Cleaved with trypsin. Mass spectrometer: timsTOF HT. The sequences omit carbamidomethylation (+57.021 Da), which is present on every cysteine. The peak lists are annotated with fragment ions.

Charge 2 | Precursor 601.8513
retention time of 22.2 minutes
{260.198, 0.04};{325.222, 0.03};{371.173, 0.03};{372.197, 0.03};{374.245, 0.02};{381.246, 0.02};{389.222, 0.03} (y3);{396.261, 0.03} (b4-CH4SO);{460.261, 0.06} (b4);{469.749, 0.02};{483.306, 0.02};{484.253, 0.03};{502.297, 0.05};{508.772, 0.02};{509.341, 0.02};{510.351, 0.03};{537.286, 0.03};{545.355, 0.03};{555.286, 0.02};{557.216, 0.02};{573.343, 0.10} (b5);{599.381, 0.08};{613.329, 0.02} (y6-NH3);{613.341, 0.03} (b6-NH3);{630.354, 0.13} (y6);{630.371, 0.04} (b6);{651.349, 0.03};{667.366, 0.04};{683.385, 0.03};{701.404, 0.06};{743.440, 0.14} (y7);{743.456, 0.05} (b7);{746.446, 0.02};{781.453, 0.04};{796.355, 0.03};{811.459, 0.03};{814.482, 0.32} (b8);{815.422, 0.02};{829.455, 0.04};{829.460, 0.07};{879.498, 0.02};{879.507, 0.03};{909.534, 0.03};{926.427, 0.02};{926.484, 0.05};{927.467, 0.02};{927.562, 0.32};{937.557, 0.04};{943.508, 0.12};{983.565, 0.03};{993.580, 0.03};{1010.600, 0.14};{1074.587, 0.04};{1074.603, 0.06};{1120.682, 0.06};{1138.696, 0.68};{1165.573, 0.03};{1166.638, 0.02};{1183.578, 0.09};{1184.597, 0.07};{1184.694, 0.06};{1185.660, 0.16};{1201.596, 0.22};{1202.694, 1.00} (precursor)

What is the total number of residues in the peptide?
11 residues.

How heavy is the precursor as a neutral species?
1201.688 Da. Working: subtract the proton mass 1.00728 from the m/z, then multiply by 2.

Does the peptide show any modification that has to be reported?
Yes. To report: oxidation on M1.

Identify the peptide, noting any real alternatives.
M(+15.99)AKIIGIANQK
Estimated probability: 0.98

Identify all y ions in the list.
y3, y6 and y7.

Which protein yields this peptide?
ParA family protein (D1631_14660, A0A3M7THP7), residues 1 to 11.

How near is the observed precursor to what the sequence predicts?
From the calculated m/z, 601.8499, an error of +2.3 ppm follows.

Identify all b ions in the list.
b4, b5, b6, b7 and b8.